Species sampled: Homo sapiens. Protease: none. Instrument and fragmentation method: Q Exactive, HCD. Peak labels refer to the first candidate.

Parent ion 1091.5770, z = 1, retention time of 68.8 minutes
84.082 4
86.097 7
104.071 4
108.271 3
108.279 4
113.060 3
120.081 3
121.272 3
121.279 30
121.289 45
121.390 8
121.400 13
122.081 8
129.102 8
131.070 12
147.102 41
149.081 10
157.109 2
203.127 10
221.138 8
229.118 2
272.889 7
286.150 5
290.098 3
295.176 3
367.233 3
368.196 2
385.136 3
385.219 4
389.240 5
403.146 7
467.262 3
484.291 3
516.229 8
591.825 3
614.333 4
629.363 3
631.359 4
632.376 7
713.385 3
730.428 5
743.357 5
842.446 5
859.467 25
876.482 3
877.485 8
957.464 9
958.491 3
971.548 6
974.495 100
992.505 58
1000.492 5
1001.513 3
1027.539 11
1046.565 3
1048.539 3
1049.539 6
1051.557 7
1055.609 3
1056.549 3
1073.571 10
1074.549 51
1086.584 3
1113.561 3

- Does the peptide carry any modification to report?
  Nope.

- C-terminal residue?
  That is valine (V).

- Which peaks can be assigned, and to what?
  {"286.150": "b2 +RE", "385.219": "b3 +V", "484.291": "b4 +V", "631.359": "b5 +F", "730.428": "b6 +V", "859.467": "b7 +E", "974.495": "b8 +D", "467.262": "b4-17", "614.333": "b5-17", "713.385": "b6-17", "842.446": "b7-17", "957.464": "b8-17", "1073.571": "precursor-18", "1074.549": "precursor-17", "120.081": "F immonium"}

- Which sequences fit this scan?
  #1 REVVFVEDV - 0.99

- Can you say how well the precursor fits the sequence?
  Compared with the calculated m/z (1091.5732), the error amounts to +3.5 ppm.

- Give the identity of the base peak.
  Identity of m/z 974.495: b8 - the first 8 residues (REVVFVED), charge 1+.

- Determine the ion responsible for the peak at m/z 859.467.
  The identity of the m/z 859.467 peak is b7: the first 7 residues (REVVFVE), charge 1+.

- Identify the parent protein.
  E3 ubiquitin-protein ligase UBR5 (UBR5, O95071), residues 654 to 662.